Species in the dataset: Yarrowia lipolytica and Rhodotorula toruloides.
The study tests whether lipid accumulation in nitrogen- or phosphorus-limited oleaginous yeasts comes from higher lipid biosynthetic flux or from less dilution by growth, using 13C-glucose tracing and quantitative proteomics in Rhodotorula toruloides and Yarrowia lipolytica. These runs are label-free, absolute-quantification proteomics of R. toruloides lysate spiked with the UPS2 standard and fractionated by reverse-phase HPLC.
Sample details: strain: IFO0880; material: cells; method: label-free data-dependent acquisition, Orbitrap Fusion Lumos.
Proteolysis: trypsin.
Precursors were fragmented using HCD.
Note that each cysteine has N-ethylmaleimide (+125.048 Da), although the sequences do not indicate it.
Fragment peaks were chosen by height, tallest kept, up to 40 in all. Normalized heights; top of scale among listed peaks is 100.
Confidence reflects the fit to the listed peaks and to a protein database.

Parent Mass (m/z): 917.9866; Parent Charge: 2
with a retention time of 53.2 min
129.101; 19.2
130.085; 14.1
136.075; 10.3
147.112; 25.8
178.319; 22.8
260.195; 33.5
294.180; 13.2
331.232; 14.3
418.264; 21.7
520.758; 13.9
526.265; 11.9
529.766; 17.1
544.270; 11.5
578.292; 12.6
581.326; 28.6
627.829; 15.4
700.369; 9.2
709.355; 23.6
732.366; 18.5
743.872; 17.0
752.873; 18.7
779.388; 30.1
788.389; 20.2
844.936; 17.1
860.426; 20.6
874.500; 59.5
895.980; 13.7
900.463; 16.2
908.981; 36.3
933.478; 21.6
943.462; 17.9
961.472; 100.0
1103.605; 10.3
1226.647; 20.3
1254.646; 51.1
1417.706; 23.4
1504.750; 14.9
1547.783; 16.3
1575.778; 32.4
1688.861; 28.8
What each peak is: y1 +K = 147.11, y2 +L = 260.20, y3 +A = 331.23, y4 +S = 418.26, y5 +Y = 581.33, y8 +PPV = 874.50, y10 +QT = 1103.61, b6 = 732.37, b7 +Q = 860.43, b8 +T = 961.47, b9^2 +P = 529.77, b10^2 +P = 578.29, b11 +V = 1254.65, b11^2 = 627.83, b12 +Y = 1417.71, b12^2 = 709.36, b13 +S = 1504.75, b13^2 = 752.87, b14 +A = 1575.78, b14^2 = 788.39, b15 +L = 1688.86, b15^2 = 844.94, y1-H2O = 129.10, y1-NH3 = 130.09, b8-H2O = 943.46, b9-H2O^2 = 520.76, b13-H2O^2 = 743.87, b14-H2O^2 = 779.39, a8 = 933.48, a11 = 1226.65, a14 = 1547.78, precursor-H2O^2 = 908.98, internal-PPV = 294.18, imm Y = 136.08
Suggested sequence: FRGEIEQTPPVYSALK
Reliability: 0.99
Matched intensity: 91%
Observed mass: 1833.959 Da
Residues the ladder does not order: F1-E6